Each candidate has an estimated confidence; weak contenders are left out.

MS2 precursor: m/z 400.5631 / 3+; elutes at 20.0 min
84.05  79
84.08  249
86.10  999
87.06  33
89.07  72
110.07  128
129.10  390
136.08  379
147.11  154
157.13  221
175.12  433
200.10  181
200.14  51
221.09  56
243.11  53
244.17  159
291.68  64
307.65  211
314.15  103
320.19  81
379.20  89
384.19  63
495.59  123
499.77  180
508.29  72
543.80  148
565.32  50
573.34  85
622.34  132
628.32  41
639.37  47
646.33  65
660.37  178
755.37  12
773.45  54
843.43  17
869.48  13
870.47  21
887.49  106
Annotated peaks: 147.11 is y1, 244.17 is y2, 573.34 is y5, 660.37 is y6, 773.45 is y7, 887.49 is y8, 508.29 is y9²⁺, 543.80 is y10²⁺, 129.10 is y1-H2O, 869.48 is y8-H2O, 870.47 is y8-NH3, 499.77 is y9-NH3²⁺, 157.13 is a2, 200.10 is internal-AQ, 243.11 is internal-QN, 314.15 is internal-AQN, 84.05 is imm Q-NH3, 84.08 is imm K-NH3, 86.10 is imm L/I, 87.06 is imm N
Putative peptide: LAQNLSSKNPK (confidence 99%)
Chemical formula: C51H90N16O17; Calculated monoisotopic mass: 1198.6670 Da; Mass error: +0.4 ppm; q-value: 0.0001; Protein match: RecQ-like DNA helicase BLM (Blm, O88700); Position in protein: 638-648; Measured neutral mass: 1198.667 Da

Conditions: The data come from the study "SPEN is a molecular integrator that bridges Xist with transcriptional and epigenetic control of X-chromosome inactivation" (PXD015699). The sample comes from Mus musculus. Sample conditions: material: nuclear extract; extract: GFP-trap immunoprecipitate. The protease here was trypsin. Fragmentation by HCD; spectra measured on Q Exactive HF-X.